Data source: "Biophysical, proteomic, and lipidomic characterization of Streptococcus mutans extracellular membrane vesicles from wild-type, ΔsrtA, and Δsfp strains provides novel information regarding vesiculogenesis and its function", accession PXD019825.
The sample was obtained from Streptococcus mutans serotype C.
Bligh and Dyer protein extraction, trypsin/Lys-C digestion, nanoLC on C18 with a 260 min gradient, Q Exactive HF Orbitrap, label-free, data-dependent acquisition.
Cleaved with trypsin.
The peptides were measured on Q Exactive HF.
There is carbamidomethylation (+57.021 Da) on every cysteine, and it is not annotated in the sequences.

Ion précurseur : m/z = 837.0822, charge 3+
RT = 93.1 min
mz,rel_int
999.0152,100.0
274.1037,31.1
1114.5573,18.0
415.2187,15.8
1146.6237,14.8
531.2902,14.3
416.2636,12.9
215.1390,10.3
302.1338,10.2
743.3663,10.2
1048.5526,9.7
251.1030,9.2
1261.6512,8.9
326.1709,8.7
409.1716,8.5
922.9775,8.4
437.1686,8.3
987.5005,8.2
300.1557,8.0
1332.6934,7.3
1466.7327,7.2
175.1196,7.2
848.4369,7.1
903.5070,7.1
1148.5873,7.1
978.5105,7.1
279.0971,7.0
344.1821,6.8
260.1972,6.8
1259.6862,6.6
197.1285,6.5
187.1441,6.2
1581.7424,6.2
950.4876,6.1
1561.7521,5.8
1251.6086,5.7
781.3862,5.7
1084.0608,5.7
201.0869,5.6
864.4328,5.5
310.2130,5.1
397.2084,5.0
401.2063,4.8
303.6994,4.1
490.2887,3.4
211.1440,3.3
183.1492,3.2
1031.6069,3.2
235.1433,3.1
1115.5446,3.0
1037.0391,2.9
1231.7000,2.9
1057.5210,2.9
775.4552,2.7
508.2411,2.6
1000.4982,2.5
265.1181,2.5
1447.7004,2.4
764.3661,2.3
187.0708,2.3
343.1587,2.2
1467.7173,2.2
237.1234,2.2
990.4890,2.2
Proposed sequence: SADYVEGLINDAN[Deamidated]DKGATALTEIK (confident, 98%)
Mods: deamidation on N13
Molecular formula: C107H173N27O42
Calculated mass: 2508.2231 Da
Cleavages seen: 14 of 23
Observed mass: 2508.225 Da
What each peak is: 274.1037 -> b3 | 415.2187 -> internal ALTE | 1146.6237 -> y11 | 1261.6512 -> y12 | 326.1709 -> internal LTE-H2O | 409.1716 -> a4 | 922.9775 -> y18++ | 437.1686 -> b4 | 987.5005 -> y19++ | 300.1557 -> internal EGL | 1332.6934 -> y13 | 903.5070 -> y9 | 978.5105 -> y19-H2O++ | 344.1821 -> internal LTE | 260.1972 -> y2 | 1561.7521 -> y15 | 781.3862 -> y15++ | 490.2887 -> y4 | 1031.6069 -> y10 | 1037.0391 -> y20++ | 775.4552 -> y7 | 1447.7004 -> y14 | 343.1587 -> internal IND